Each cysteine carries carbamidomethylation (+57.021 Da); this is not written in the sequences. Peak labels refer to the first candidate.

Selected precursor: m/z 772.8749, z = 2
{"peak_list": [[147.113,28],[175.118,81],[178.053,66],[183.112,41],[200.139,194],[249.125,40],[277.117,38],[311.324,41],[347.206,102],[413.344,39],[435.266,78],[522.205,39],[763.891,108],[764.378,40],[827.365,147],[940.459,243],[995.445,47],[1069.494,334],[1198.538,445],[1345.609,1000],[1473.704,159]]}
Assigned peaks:
175.118 → y(1)
435.266 → y(3)
827.365 → y(6)
940.459 → y(7)
1069.494 → y(8)
1198.538 → y(9)
1345.609 → y(10)
1473.704 → y(11)
200.139 → b(2)
347.206 → b(3)
995.445 → b(8)
183.112 → b(2)-NH3
249.125 → internal FE-CO
277.117 → internal FE
Top candidate: AKFEELNM[Dioxidation]DLFR
ID confidence: highly likely, 85%
Alternatives: none
Elemental formula: C68H105N17O22S | Calculated monoisotopic mass: 1543.7341 Da | Backbone bonds with an ion: 9 of 11 | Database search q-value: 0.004 | Protein: Endoplasmic reticulum chaperone BiP (Hspa5, P20029) | Organism: Mus musculus | Observed mass: 1543.735 Da

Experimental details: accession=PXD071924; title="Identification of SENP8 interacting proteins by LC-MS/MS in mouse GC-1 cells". This sample is of Mus musculus origin. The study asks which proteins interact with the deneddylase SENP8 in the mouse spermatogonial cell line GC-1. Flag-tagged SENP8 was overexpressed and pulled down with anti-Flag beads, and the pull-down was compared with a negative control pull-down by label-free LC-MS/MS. Recorded for this sample: strain: GC-1 spermatogonial cell line; material: cell lysate; extract: anti-Flag immunoprecipitation, in-gel digest. The protease here was trypsin. Measurements were performed with Orbitrap Fusion Lumos as the instrument. The software merged each recognised isotope cluster into one peak at charge 1.